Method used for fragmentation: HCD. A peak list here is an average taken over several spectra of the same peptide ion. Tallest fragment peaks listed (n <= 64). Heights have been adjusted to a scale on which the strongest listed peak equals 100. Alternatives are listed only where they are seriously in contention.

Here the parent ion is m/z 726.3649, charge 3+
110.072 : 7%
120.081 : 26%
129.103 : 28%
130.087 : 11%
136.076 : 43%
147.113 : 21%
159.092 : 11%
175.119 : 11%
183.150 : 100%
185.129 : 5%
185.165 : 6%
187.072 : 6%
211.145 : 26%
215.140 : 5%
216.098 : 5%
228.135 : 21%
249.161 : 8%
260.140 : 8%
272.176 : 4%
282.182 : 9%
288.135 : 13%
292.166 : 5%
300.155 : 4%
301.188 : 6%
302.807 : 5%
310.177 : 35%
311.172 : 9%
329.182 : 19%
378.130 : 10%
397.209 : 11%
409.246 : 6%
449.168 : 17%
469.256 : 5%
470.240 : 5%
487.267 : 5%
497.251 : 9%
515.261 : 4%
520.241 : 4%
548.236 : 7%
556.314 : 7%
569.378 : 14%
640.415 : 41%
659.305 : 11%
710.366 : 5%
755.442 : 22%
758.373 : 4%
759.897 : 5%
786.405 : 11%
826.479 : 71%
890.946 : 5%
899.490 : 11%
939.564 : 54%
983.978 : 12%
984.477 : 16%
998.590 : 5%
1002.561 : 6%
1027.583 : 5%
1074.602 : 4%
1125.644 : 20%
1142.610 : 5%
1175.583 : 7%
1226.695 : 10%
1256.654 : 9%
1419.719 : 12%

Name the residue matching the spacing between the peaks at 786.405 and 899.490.
The step is 113.085; leucine or isoleucine (L/I) has residue mass 113.084 and matches it.

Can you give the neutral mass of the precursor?
The value is 2176.073 Da, the product of (m/z − 1.00728) and 3.

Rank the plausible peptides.
PIADFDVYNDKLTEFVYK [99%]

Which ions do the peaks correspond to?
120.081 is imm F, 129.103 is y1-H2O, 130.087 is y1-NH3, 136.076 is imm Y, 147.113 is y1, 183.150 is a2, 185.129 is internal IA, 187.072 is internal AD, 211.145 is b2, 215.140 is internal LT, 282.182 is b3, 292.166 is y2-H2O, 300.155 is internal IAD, 310.177 is y2, 378.130 is internal DFD, 397.209 is b4, 409.246 is y3, 449.168 is internal ADFD, 556.314 is y4, 659.305 is b6, 710.366 is y11++, 758.373 is b7, 759.897 is y12++, 786.405 is y6, 890.946 is y14++, 899.490 is y7, 983.978 is y16++, 984.477 is y16++ M+1, 1027.583 is y8, 1142.610 is y9, 1256.654 is y10, 1419.719 is y11

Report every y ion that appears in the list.
y1, y2, y3, y4, y6, y7, y8, y9, y10, y11, y12, y14 and y16.